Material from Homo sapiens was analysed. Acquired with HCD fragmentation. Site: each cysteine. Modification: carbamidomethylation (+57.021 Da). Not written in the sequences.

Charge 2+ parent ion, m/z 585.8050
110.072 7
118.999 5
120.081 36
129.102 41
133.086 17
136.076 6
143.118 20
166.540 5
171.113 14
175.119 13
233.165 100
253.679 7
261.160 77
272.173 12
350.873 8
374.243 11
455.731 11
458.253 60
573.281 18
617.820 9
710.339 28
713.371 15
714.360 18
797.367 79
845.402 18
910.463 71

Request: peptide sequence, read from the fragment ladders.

The neutral mass calculated from the precursor m/z 585.8050 and charge 2+ is 1169.595 Da.

The y ladder begins at 19.018 (water plus a proton) and is read from the C-terminus:
y1 175.119: +156.101 = R
y2 272.173: +97.054 = P
y3 458.253: +186.080 = W
y4 573.281: +115.028 = D
y5 710.339: +137.058 = H
y6 797.367: +87.028 = S
y7 910.463: +113.096 = L/I
Last y -> MH+ (whole peptide): 260.14 = maybe F + L/I; order not shown

The b-ion series, read from the N-terminus, with a start of 1.007 (one proton):
b2 261.160: +260.153 = maybe F + L/I; order not shown
b3 374.243: +113.083 = L/I
b ion 713.371: +339.128 = an open gap
(MH+ - H2O) less the final b ion: 439.22 = an open gap

These singly charged ions give only part of the sequence: <gap 260.153>LSHDWPR. L stands for leucine or isoleucine, which have the same mass.

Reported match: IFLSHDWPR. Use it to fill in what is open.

IF weighs 260.152, for the gap of 260.153.
The whole peptide comes to 1169.598 Da, against 1169.595 measured.

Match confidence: 0.99
Interpreted peaks:
* 110.07 = Imm-H
* 120.08 = Imm-F
* 175.12 = y1
* 233.17 = a2
* 261.16 = b2
* 272.17 = y2
* 374.24 = b3
* 455.73 = y7^2
* 458.25 = y3
* 573.28 = y4
* 710.34 = y5
* 713.37 = b6
* 797.37 = y6
* 910.46 = y7